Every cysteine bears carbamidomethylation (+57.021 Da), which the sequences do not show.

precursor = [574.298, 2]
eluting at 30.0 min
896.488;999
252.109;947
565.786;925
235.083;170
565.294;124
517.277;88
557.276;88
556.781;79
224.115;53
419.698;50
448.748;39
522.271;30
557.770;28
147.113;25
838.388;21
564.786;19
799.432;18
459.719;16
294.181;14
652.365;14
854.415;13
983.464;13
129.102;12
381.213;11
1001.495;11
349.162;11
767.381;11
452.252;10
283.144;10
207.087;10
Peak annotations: y1 147.113, y2 294.181, y3 381.213, y4 452.252, y6 652.365, y7 799.432, y8 896.488, y8++ 448.748, y9++ 517.277, b2 252.109, b3 349.162, b7 767.381, b8 854.415, y1-H2O 129.102, b2-NH3 235.083, b9-H2O 983.464, a2 224.115, precursor-H2O++ 565.294, precursor-NH3++ 565.786
Plausible peptides: {"NHPFTVASFK": "confident"}
Modifications: none | Elemental formula: C54H78N14O14 | Calculated mass: 1146.5822 Da | Stretches of unproven order: T5-V6

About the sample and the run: Conditions of this sample: run type: standard. Fragmented using HCD. The peptides are synthetic standards.